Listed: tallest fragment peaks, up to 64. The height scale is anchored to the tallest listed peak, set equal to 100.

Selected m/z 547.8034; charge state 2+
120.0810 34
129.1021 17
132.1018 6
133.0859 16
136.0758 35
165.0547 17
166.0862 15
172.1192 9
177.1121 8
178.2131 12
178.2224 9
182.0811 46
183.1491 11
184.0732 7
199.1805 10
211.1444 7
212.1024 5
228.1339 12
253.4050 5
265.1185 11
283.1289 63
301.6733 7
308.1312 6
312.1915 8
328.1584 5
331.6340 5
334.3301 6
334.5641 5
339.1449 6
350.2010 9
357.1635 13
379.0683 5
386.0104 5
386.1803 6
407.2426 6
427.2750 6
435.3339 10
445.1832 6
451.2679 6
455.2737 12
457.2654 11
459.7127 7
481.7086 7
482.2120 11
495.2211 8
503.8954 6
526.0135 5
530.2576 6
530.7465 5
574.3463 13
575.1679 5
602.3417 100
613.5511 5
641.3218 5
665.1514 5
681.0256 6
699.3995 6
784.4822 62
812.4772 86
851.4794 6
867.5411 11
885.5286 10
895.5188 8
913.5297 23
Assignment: RQGIFPITY
Estimated probability: 0.98
Modifications: none; Chemical formula: C52H79N13O13; Matched intensity: 63%; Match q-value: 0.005; Source protein: Sorbin and SH3 domain-containing protein 1 (SORBS1, Q9BX66); Residues: 914-922; Organism: Homo sapiens; Stretches of unproven order: R1-I4
Fragment matches: 120.0810 is imm F | 136.0758 is imm Y | 182.0811 is y1+ | 183.1491 is int(PI-CO) | 211.1444 is int(PI) | 265.1185 is y2-H2O+ | 283.1289 is y2+ | 301.6733 is b5++ | 312.1915 is int(PIT) | 350.2010 is b6++ | 427.2750 is a4+ | 455.2737 is b4+ | 457.2654 is b8++ | 574.3463 is a5+ | 602.3417 is b5+ | 699.3995 is b6+ | 784.4822 is a7+ | 812.4772 is b7+ | 885.5286 is a8+ | 895.5188 is b8-H2O+ | 913.5297 is b8+

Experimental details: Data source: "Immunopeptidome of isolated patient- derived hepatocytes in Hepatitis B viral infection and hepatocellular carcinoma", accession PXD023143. The material is from Homo sapiens. The sample: extract: HLA-I bound peptides (immunoprecipitation). Data were acquired on peptides that had not been treated with a protease. How were the spectra acquired? On Orbitrap Fusion Lumos, using HCD.